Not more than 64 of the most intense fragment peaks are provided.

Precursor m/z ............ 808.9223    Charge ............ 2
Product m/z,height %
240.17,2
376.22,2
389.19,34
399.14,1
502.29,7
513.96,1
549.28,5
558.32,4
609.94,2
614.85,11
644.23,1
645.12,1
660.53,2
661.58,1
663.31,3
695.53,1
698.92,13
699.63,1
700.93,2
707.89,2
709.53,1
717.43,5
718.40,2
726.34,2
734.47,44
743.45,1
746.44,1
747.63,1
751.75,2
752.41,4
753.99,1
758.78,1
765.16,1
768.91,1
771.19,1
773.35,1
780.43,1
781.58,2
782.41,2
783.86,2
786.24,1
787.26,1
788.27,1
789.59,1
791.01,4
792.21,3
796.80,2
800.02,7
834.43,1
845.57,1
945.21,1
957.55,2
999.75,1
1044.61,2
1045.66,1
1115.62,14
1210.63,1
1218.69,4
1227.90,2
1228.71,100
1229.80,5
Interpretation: [+229.1629]-ILEDQESALPAAM
Confidence: 0.90
Molecular formula: C67[13C]4H118N15[15N]O24S
Error: -1.8 ppm
Intensity explained: 51%
Cleavage: one end was not made by the enzyme
Annotated peaks: y(4) 389.19; y(5) 502.29; b(6) 957.55; b(8) 1115.62; b(9) 1228.71; precursor-18(2+) 800.02; b(9) 13C 1229.80

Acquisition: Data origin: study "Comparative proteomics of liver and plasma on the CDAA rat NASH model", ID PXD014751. Sample species: Rattus norvegicus. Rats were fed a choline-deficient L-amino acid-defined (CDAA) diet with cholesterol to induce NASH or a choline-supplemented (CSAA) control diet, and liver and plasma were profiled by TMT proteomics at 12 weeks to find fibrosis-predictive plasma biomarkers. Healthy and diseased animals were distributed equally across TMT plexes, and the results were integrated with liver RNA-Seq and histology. Proteins were digested with trypsin. Run on Orbitrap Fusion Lumos, fragmented with CID. The fragment scans are low resolution (about ±0.5 m/z).